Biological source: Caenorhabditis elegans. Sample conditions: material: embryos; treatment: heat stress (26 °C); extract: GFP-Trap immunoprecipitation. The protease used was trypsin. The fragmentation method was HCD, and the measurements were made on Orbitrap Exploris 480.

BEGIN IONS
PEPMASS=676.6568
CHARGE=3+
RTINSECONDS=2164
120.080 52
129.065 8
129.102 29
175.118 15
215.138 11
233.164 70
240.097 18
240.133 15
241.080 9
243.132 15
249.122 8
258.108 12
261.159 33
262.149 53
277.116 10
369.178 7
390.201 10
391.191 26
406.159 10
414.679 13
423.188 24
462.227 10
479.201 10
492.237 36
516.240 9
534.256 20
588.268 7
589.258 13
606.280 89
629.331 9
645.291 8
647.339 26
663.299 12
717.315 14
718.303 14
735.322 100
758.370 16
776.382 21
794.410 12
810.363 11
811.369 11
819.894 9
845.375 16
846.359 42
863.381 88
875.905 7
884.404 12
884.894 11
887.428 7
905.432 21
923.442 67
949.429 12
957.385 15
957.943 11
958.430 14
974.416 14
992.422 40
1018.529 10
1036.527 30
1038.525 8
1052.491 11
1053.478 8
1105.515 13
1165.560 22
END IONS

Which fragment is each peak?
120.080 = F immonium, 175.118 = y(1), 215.138 = int. EL-CO, 233.164 = a(2), 240.097 = int. EQ-H2O, 243.132 = int. EL, 249.122 = int. FE-CO, 258.108 = int. EQ, 261.159 = b(2), 262.149 = y(2), 277.116 = int. FE, 390.201 = b(3), 391.191 = y(3), 406.159 = int. EFE, 423.188 = y(7)-H2O++, 462.227 = b(7)++, 492.237 = y(4), 534.256 = int. FEKE, 588.268 = y(5)-H2O, 589.258 = y(5)-NH3, 606.280 = y(5), 629.331 = b(5)-H2O, 647.339 = b(5), 717.315 = y(6)-H2O, 718.303 = y(6)-NH3, 735.322 = y(6), 776.382 = b(6)-H2O, 794.410 = b(6), 811.369 = y(13)-NH3++, 819.894 = y(13)++, 845.375 = y(7)-H2O, 846.359 = y(7)-NH3, 863.381 = y(7), 884.404 = y(14)++, 905.432 = b(7)-H2O, 923.442 = b(7), 949.429 = y(15)-NH3++, 957.943 = y(15)++, 974.416 = y(8)-H2O, 992.422 = y(8), 1018.529 = b(8)-H2O, 1036.527 = b(8), 1105.515 = y(9), 1165.560 = b(9)

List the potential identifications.
  IFEKEFELEQENTESR | very strong

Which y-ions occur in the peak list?
y1, y2, y3, y4, y5, y6, y7, y8, y9, y13, y14 and y15.